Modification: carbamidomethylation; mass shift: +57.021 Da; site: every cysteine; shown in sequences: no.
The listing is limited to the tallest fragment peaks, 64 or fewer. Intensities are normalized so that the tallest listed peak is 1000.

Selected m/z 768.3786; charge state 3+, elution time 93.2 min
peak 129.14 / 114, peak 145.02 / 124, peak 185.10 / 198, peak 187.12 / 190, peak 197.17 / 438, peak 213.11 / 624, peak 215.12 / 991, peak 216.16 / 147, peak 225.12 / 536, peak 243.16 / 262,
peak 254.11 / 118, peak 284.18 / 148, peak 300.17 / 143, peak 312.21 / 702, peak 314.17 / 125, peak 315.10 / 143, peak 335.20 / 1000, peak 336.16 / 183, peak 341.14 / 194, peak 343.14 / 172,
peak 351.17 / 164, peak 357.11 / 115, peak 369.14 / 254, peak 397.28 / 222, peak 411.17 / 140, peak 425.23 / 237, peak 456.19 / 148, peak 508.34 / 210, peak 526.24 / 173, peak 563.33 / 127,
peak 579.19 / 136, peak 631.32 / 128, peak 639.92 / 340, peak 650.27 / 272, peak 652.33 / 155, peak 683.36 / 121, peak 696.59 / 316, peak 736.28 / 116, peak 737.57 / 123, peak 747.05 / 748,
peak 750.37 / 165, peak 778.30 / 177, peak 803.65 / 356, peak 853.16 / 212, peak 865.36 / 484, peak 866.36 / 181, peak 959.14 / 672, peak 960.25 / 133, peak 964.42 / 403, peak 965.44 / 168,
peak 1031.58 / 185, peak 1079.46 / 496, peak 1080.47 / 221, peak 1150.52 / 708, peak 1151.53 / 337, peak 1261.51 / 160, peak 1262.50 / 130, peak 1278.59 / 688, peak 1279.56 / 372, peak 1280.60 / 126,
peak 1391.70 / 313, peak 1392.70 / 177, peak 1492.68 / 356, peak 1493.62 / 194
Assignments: 335.20 (y2), 579.19 (y4), 650.27 (y5), 778.30 (y6), 865.36 (y7), 964.42 (y8), 1079.46 (y9), 1150.52 (y10), 1278.59 (y11), 639.92 (y11(2+)), 1391.70 (y12), 696.59 (y12(2+)), 1492.68 (y13), 747.05 (y13(2+)), 803.65 (y14(2+)), 853.16 (y15(2+)), 959.14 (y17(2+)), 243.16 (b2), 300.17 (b3), 1261.51 (y11-NH3), 225.12 (b2-H2O), 369.14 (b4-H2O), 215.12 (a2), 866.36 (y7 iso1), 965.44 (y8 iso1), 1080.47 (y9 iso1), 1151.53 (y10 iso1), 1262.50 (y11-NH3 iso1), 1279.56 (y11 iso1), 1392.70 (y12 iso1), 1493.62 (y13 iso1)
Putative peptide: ELGSPDVITIQADVSKAEDCR
How sure: 99%
Modified residues: only the fixed ones; Calculated mass: 2302.1111 Da; Mass error: +1.2 ppm; Share of listed intensity explained: 65%; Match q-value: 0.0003; From protein: Uncharacterized protein (LOC101264635, A0A3Q7GZI0); Organism: Solanum lycopersicum; Measured neutral mass: 2302.114 Da; Order not shown by the fragments: E1-L2, P5-D6, E18-D19, C20-R21

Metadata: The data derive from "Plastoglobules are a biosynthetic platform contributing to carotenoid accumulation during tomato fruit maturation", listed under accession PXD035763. Source organism: Solanum lycopersicum. Plastoglobules were isolated from chloroplasts of mature green tomato fruit and chromoplasts of ripe red fruit. Their proteomes were compared to test whether chromoplast plastoglobules act as a carotenoid biosynthesis platform. Two independent biological replicates were analysed per plastid type. Digest: trypsin. Acquisition was done on Orbitrap Exploris 480. Fragment masses are of low resolution, good to about 0.5 m/z.